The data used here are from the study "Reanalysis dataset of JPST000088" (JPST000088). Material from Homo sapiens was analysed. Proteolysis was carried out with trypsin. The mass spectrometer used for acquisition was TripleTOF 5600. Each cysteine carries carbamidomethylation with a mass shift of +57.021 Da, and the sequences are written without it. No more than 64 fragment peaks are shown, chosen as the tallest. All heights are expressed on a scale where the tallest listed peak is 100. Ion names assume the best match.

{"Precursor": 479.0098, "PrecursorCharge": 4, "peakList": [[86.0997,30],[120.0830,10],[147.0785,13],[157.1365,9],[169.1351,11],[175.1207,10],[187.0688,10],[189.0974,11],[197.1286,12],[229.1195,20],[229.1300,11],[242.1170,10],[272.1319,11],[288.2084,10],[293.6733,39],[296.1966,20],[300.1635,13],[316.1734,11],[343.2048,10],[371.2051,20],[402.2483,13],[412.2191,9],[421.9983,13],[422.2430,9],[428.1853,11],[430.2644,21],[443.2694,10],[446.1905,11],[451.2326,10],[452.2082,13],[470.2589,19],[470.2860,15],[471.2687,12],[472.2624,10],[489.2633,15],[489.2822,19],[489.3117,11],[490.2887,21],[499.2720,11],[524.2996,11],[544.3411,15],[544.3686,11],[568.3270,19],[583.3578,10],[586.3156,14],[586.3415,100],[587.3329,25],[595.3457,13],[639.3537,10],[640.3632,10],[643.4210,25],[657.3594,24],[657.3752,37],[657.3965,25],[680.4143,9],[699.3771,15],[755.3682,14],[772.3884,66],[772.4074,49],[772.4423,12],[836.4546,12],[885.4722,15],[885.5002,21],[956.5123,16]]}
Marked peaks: 175.1207 y1 +R; 288.2084 y2 +L; 402.2483 y3 +N; 489.2822 y4 +S; 586.3415 y5 +P; 293.6733 y5^2+; 657.3752 y6 +A; 772.3884 y7 +D; 885.4722 y8 +I; 956.5123 y9 +A; 470.2589 b5; 583.3578 b6 +I; 471.2687 y4-18; 472.2624 y4-17; 568.3270 y5-18; 639.3537 y6-18; 755.3682 y7-17; 147.0785 a2; 595.3457 internal-PVVIDA; 86.0997 imm L/I
Likeliest peptide: SSPVVIDASTAIDAPSNLR
Assignment confidence: 0.99
Other possibilities: none found
Monoisotopic mass: 1911.9902 Da
Error: +10.4 ppm
Backbone bonds with an ion: 11 of 18
Order taken from the database: S1-V5, D7-T10